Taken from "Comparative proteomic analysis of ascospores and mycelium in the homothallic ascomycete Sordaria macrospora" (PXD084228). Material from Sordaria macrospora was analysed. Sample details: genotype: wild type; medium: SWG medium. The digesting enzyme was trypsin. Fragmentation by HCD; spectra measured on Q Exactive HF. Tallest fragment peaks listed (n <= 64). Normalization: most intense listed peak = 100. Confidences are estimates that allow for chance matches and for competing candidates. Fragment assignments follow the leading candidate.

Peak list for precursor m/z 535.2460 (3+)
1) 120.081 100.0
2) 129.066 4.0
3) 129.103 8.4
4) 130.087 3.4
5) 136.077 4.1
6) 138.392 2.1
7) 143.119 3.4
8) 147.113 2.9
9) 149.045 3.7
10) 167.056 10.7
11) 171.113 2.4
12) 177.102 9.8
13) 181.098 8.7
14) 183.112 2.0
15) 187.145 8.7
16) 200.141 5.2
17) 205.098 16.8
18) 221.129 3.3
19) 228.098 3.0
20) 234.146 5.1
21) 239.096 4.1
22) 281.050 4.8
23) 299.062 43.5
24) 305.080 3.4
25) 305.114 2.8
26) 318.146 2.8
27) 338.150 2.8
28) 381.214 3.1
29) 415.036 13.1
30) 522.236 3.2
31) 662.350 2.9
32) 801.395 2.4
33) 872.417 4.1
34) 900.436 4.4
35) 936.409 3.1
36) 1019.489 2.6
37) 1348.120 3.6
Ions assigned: y1 147.113, y2 234.146, y3 381.214, b2 205.098, y1-H2O 129.103, y1-NH3 130.087, y7-CH4SO 801.395, a2 177.102, int. GA 129.066, immonium F 120.081
Top candidate: FGAGSTFAEM(ox)HAFSK
Confidence: good, 90%
Calculated mass: 1602.7137 Da; Intensity explained: 50%; Protein: FAD-binding PCMH-type domain-containing protein (SMACR_07193, A0A8S8ZNW0); Residues: 238-252; Measured neutral mass: 1602.716 Da; Order taken from the database: F1-G2, A3-A12